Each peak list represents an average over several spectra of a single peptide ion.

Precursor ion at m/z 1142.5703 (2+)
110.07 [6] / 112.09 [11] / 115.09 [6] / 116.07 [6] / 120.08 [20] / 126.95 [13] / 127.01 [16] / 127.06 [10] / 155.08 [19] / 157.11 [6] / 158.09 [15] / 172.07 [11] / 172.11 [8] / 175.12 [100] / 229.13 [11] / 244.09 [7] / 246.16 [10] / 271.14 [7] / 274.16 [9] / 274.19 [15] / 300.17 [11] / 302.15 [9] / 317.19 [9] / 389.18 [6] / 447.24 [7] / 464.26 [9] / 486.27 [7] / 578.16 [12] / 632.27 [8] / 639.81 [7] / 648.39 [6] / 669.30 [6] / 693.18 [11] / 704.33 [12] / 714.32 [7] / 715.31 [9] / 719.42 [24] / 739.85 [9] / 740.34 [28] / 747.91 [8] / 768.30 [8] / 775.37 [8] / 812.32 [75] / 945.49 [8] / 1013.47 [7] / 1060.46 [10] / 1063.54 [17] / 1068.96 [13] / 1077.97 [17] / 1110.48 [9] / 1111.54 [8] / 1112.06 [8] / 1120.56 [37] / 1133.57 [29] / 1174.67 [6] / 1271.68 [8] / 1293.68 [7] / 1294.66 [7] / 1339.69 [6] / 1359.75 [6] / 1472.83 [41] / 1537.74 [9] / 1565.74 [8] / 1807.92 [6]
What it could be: {"GTPGFSGADLANLVNEAALFAAR plus a sodium ion in place of a proton (+21.982 Da), site not determined": "90%"}
Ion assignments:
m/z 112.09: imm R-NH3
m/z 120.08: imm F
m/z 155.08: internal PG
m/z 157.11: y1-H2O
m/z 158.09: y1-NH3
m/z 175.12: y1
m/z 229.13: y2-NH3
m/z 244.09: internal NE
m/z 246.16: y2
m/z 300.17: y3-NH3
m/z 302.15: internal PGF
m/z 317.19: y3
m/z 389.18: internal PGFS
m/z 447.24: y4-NH3
m/z 464.26: y4
m/z 648.39: y6
m/z 719.42: y7
m/z 812.32: b9
m/z 945.49: y9-NH3
m/z 1063.54: y21^2+
m/z 1110.48: b12
m/z 1133.57: parent-H2O^2+
m/z 1174.67: y11
m/z 1271.68: y12-NH3
m/z 1359.75: y13
m/z 1472.83: y14
m/z 1537.74: a16
m/z 1565.74: b16
m/z 1807.92: y18-NH3

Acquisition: Organism(s): Escherichia coli. The fragmentation method was HCD.